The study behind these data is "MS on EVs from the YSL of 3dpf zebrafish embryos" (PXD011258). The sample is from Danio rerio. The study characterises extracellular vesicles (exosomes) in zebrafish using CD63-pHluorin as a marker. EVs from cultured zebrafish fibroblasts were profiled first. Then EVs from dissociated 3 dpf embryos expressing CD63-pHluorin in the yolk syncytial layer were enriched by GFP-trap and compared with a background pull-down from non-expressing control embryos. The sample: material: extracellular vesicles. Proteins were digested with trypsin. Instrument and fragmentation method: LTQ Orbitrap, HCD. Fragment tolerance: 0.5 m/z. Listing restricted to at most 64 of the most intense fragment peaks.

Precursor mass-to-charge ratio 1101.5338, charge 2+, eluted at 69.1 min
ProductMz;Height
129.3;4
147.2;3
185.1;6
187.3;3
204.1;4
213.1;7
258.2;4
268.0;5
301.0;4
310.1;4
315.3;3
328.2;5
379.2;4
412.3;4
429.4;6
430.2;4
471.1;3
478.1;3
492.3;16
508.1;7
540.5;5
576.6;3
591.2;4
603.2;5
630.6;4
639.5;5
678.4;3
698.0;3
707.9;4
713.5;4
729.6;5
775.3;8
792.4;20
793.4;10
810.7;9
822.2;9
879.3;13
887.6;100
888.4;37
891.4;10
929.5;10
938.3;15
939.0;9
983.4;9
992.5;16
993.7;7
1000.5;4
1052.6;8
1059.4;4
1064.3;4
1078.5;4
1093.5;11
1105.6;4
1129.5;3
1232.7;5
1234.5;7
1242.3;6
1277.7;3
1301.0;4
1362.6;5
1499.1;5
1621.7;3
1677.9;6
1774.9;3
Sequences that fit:
1. VLDTPGPC[Carbamidomethyl]QEITVSNVSEEK (99%)
Modified residues: carbamidomethylation on C8; Formula: C92H152N24O36S; Calculated mass: 2201.0522 Da; Intensity explained: 54%; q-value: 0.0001; Protein match: Titin isoform X1 (ttn.1, A0AC58GHJ4); Residues: 23479-23498; Taxon: Danio rerio
Peak annotations: y1 147.2 | a2 185.1 | b2 213.1 | y2-H2O 258.2 | b3-H2O 310.1 | b3 328.2 | b4 429.4 | y4 492.3 | y5 591.2 | y7-NH3 775.3 | y7 792.4 | y7 iso1 793.4 | y14++ 810.7 | y16++ 887.6 | y8 891.4 | y17++ 938.3 | y9 992.5 | y9 iso1 993.7 | p-NH3++ 1093.5 | y10 1105.6 | y11 1234.5 | y12 1362.6